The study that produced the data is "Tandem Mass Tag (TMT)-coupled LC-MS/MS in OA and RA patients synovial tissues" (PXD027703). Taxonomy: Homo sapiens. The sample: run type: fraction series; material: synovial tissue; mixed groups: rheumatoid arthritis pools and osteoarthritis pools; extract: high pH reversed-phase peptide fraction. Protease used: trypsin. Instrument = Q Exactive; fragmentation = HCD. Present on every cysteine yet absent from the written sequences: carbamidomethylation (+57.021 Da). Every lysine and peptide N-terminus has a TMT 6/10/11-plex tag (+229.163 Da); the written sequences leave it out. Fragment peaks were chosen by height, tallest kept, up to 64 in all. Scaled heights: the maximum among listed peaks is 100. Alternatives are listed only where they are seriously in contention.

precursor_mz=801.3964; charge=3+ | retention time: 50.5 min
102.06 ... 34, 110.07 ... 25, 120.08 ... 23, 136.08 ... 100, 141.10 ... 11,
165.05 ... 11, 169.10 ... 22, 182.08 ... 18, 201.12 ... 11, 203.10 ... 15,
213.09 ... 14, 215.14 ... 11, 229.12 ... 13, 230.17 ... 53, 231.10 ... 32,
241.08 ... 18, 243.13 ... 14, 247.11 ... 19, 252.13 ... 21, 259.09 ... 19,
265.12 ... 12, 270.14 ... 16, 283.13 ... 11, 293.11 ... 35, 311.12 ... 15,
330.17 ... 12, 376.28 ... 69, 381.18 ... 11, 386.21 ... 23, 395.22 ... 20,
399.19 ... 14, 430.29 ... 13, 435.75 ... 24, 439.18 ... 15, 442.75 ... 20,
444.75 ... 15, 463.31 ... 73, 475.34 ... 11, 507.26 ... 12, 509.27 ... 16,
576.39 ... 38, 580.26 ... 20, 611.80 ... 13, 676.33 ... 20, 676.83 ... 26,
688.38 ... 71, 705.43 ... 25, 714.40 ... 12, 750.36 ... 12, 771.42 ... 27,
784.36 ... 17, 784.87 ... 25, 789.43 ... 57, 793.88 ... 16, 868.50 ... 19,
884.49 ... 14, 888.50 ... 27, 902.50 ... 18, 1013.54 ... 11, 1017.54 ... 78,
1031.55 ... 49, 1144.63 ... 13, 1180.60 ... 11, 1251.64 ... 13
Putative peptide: TVSGNTVEYALTDLEPATEY
Probability: 0.99
Modifications: only the fixed ones
Elemental formula: C103[13C]4H165N22[15N]O39
Monoisotopic mass: 2401.1740 Da
Precursor mass error: -2.7 ppm
Explained intensity: 41%
Bond coverage: 10 of 19
Source protein: Tenascin (TNC, P24821)
Position in protein: 1844-1863
Protein's organism: Homo sapiens
Neutral mass: 2401.167 Da
Cleavage: one end was not made by the enzyme
Order not shown by the fragments: T1-V2, S3-N5, L11-E15, P16-T18
Fragment ions: 102.06 -> imm E | 136.08 -> imm Y | 182.08 -> y1 | 230.17 -> whole tag | 252.13 -> internal-PAT-H2O | 270.14 -> internal-PAT | 293.11 -> y2-H2O | 311.12 -> y2 | 330.17 -> internal-TVE | 399.19 -> internal-EPAT | 430.29 -> b2 | 580.26 -> y5 | 688.38 -> b5 | 771.42 -> b6-H2O | 789.43 -> b6 | 888.50 -> b7 | 1017.54 -> b8 | 1180.60 -> b9 | 1251.64 -> b10